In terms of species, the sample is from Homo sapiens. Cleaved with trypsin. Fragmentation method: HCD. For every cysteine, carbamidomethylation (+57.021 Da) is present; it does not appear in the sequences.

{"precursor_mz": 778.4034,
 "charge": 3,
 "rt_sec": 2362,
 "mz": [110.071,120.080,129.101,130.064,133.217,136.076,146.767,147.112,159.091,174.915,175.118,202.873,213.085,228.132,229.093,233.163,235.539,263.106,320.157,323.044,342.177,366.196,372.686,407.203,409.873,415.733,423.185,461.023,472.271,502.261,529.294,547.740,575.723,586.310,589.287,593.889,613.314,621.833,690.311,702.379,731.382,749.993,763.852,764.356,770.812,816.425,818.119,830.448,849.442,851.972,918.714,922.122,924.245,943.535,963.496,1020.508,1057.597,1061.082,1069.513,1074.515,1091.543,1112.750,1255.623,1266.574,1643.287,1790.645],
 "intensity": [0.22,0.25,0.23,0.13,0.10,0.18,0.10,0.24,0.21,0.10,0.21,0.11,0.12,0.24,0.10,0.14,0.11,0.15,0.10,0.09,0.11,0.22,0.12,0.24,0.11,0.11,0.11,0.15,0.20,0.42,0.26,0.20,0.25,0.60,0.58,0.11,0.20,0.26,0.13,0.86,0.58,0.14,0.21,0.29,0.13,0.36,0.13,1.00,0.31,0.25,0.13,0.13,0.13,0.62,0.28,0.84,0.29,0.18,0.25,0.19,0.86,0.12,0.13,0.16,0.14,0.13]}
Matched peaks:
| m/z | ion |
|---|---|
| 175.118 | y1 |
| 502.261 | y4 |
| 589.287 | y5 |
| 702.379 | y6 |
| 849.442 | y7 |
| 963.496 | y8 |
| 1020.508 | y9 |
| 1091.543 | y10 |
| 407.203 | b4 |
| 731.382 | b7 |
| 366.196 | b7²⁺ |
| 830.448 | b8 |
| 415.733 | b8²⁺ |
| 943.535 | b9 |
| 472.271 | b9²⁺ |
| 1057.597 | b10 |
| 529.294 | b10²⁺ |
| 586.310 | b11²⁺ |
| 621.833 | b12²⁺ |
| 816.425 | b16²⁺ |
| 1074.515 | y10-NH3 |
| 613.314 | b12-NH3²⁺ |
| 228.132 | internal-NI |
| 229.093 | internal-NN |
| 342.177 | internal-INN |
| 110.071 | imm(H) |
| 120.080 | imm(F) |
Shortlist:
#1 (+42.01)-VAGHPNIVINNAAGNFISPTER (high)
Formula: C102H161N31O32; Calculated monoisotopic mass: 2332.1924 Da